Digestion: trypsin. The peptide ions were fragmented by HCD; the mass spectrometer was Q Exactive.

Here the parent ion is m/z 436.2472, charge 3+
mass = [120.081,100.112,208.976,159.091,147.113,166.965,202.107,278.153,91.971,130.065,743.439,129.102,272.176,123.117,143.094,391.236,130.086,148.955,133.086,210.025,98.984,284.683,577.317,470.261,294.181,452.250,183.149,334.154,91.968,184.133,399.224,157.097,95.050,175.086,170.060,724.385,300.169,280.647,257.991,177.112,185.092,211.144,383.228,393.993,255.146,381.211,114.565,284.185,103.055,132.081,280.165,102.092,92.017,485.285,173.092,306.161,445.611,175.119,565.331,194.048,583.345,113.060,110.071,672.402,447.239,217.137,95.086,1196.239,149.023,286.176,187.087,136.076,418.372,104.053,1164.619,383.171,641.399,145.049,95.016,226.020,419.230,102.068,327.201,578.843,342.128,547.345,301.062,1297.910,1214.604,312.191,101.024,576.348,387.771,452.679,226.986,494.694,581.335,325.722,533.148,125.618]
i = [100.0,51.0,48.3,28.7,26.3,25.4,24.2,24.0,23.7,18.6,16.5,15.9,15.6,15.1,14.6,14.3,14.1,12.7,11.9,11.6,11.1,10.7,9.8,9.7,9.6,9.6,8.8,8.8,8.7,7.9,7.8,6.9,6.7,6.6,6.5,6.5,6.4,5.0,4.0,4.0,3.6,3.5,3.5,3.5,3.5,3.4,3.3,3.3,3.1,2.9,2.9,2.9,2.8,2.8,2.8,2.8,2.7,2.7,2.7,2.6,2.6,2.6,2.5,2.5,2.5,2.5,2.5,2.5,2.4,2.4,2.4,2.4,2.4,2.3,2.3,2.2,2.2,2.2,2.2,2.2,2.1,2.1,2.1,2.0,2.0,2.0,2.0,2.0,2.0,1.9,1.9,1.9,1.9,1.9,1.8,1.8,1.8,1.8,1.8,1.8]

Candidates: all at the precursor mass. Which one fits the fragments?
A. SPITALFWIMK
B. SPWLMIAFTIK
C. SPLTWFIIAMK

Best fit: A

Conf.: 0.99
Interpreted peaks:
104.053  imm(M)
120.081  imm(F)
129.102  y1-H2O
130.086  y1-NH3
147.113  y1
157.097  a2
159.091  imm(W)
185.092  b2
278.153  y2
280.165  b3-H2O
280.647  y4-NH3++
286.176  int. ITA
294.181  int. PIT-H2O
312.191  int. PIT
381.211  b4-H2O
383.228  int. PITA
391.236  y3
399.224  b4
447.239  int. LFW
452.250  b5-H2O
470.261  b5
565.331  b6-H2O
577.317  y4
583.345  b6
724.385  y5